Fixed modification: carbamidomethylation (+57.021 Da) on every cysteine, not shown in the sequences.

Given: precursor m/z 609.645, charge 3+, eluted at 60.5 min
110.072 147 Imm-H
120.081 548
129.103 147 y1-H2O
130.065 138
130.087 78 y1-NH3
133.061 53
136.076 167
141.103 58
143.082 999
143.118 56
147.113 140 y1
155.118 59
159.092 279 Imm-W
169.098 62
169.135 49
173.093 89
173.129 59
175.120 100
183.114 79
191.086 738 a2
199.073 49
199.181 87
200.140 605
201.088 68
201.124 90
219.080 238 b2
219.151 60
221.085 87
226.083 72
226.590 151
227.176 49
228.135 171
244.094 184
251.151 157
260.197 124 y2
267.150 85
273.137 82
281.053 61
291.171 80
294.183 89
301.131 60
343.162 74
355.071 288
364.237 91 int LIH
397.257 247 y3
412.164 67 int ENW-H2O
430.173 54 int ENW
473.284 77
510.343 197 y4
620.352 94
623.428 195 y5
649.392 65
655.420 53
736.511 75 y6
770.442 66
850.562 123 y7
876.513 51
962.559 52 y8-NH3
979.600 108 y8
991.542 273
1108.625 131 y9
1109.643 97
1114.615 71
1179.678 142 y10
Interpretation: SMENWAEENLLIHLK
Conf.: 99%
Chemical formula: C81H127N21O25S | Share of listed intensity explained: 36% | Cleavages seen: 11 of 14 | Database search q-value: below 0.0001 | Neutral mass: 1825.913 Da | Order taken from the database: S1-M2, E3-W5

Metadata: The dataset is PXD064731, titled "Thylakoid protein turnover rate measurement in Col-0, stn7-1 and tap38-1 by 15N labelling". Organism: Arabidopsis thaliana. Sample details: strain: Col-0; genotype: wild type; treatment: 15N metabolic labelling. Enzymatic digestion was performed using trypsin. Instrument: Orbitrap Exploris 240; fragmentation: HCD.